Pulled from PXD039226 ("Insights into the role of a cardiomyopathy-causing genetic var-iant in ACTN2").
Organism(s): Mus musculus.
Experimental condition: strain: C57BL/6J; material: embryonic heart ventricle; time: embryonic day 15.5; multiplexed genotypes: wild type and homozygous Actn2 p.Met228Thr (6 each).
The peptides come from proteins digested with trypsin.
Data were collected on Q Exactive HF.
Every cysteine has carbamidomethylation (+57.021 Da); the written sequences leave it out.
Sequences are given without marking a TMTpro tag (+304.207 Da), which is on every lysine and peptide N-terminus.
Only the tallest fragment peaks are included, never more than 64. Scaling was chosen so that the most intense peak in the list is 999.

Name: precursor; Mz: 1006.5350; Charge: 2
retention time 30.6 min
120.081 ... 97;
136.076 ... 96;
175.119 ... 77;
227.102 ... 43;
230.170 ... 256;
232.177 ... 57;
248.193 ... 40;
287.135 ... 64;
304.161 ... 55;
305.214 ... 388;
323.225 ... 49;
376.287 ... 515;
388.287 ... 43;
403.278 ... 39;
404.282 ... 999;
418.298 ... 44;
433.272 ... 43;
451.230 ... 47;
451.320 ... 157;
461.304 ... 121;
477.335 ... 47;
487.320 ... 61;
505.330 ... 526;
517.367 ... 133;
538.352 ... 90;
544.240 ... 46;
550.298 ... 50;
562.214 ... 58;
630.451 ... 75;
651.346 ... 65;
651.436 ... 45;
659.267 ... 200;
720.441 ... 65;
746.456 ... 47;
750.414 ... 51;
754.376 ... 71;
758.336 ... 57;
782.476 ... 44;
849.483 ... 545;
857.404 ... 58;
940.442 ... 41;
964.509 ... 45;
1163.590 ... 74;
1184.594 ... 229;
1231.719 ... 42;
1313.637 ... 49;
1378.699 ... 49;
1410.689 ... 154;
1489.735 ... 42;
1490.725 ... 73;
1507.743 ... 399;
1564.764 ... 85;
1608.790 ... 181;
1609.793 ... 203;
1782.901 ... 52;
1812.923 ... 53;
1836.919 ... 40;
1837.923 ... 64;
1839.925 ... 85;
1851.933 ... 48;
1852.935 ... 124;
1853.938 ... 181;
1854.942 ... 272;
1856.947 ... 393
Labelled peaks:
304.16 y2
451.23 y3
550.30 y4
651.35 y5
750.41 y6
849.48 y7
964.51 y8
1184.59 y10
1313.64 y11
1410.69 y12
1507.74 y13
754.38 y13²⁺
1608.79 y14
404.28 b1
505.33 b2
1163.59 b8
287.14 y2-NH3
1489.74 y13-H2O
1490.73 y13-NH3
487.32 b2-H2O
376.29 a1
477.34 a2
227.10 int. PE
544.24 int. PPEGY
562.21 int. PEGYD
659.27 int. PPEGYD
120.08 F immonium
136.08 Y immonium
305.21 intact tag
1609.79 y14 13C
Top candidate: VTPPEGYDVVTVFRE
Est. probability: 99%
Other candidates: none close
Matched intensity: 64%
Bond coverage: 12 of 14
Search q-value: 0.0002
Protein: PDZ and LIM domain protein 1 (Pdlim1, O70400)
Residues: 313-327
Residues whose order the peaks leave open: G6-Y7, R14-E15